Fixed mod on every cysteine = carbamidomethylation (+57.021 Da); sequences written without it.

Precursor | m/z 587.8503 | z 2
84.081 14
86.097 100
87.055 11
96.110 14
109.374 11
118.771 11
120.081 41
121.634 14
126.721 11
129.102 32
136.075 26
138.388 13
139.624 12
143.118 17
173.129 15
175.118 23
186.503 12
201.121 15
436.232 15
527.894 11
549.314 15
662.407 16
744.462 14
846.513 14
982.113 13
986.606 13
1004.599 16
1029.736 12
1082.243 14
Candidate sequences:
#1 VAGTALLLFNR (confidence 99%)
Modifications: none
Precursor error: -0.8 ppm
Bond coverage: 6 of 10
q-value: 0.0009
Species: Aspergillus brasiliensis
Peaks accounted for: immonium L/I at 86.097, immonium N at 87.055, immonium F at 120.081, a2 at 143.118, y1 at 175.118, y3 at 436.232, y4 at 549.314, y5 at 662.407, y7 at 846.513, y9 at 1004.599

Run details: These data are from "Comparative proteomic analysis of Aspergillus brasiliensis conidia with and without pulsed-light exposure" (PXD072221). Organism: Aspergillus brasiliensis CBS 101740. Conditions of this sample: strain: CBS 101740; material: conidia; treatment: pulsed light; dose: 1.24 J/cm2. The proteins were cleaved with trypsin. Instrument used: Q Exactive HF.